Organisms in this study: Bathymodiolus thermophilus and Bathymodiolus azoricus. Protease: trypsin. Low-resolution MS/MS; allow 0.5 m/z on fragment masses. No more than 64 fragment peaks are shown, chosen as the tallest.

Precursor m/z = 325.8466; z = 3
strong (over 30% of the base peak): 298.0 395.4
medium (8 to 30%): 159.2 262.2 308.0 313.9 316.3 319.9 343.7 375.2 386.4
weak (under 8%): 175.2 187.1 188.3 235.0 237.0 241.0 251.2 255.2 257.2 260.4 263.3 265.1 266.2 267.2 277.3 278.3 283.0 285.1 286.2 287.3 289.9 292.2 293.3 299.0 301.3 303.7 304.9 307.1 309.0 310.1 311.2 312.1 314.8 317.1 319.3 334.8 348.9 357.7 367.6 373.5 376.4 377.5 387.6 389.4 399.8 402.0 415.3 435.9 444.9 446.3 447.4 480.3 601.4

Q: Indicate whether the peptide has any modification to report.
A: None.

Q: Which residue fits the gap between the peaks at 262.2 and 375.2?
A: The two peaks differ by 113.0; this matches leucine or isoleucine (L/I), residue mass 113.1.

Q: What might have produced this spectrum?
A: SVREELSR [99%]

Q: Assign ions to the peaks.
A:
a2	159.2
y1	175.2
b2	187.1
y2	262.2
b5++	301.3
p-H2O+++	319.9
b6++	357.7
y3	375.2
y3 iso1	376.4
y6-H2O++	386.4
y6++	395.4
y7++	444.9
b5	601.4